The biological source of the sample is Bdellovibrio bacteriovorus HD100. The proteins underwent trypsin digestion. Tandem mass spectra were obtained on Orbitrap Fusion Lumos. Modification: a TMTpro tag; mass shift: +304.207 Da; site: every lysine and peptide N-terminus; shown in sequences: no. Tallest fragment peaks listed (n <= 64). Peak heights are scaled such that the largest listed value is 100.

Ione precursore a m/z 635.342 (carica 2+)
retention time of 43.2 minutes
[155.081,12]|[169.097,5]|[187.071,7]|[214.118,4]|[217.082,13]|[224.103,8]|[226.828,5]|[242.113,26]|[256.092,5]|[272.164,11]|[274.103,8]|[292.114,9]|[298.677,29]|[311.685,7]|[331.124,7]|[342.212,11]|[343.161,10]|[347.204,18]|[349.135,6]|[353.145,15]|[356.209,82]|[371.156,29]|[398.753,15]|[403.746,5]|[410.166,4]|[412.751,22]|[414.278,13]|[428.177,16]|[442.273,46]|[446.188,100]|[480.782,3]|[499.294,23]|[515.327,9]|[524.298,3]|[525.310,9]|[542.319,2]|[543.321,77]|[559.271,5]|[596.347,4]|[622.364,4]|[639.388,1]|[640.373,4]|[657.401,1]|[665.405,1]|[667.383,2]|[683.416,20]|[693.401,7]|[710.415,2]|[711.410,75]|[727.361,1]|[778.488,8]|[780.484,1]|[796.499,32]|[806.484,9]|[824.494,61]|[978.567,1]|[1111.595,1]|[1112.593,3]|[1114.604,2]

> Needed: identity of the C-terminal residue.
It is glycine (G).

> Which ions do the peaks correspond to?
292.11	y3
349.14	y4
446.19	y5
559.27	y6
727.36	y8
442.27	b1
543.32	b2
640.37	b3
711.41	b4
824.49	b5
412.75	b5++
978.57	b7
187.07	y2-H2O
274.10	y3-H2O
331.12	y4-H2O
428.18	y5-H2O
525.31	b2-H2O
622.36	b3-H2O
693.40	b4-H2O
806.48	b5-H2O
403.75	b5-H2O++
480.78	b7-H2O++
524.30	b8-H2O++
414.28	a1
515.33	a2
683.42	a4
796.50	a5
155.08	internal PG
169.10	internal PA
217.08	internal SE
224.10	internal PGS-H2O
242.11	internal PGS
371.16	internal PGSE

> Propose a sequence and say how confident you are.
HTPALPGSEG - near certain

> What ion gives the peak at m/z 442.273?
The ion b1 gives the peak at m/z 442.273; it corresponds to the first residue (H), charge 1+.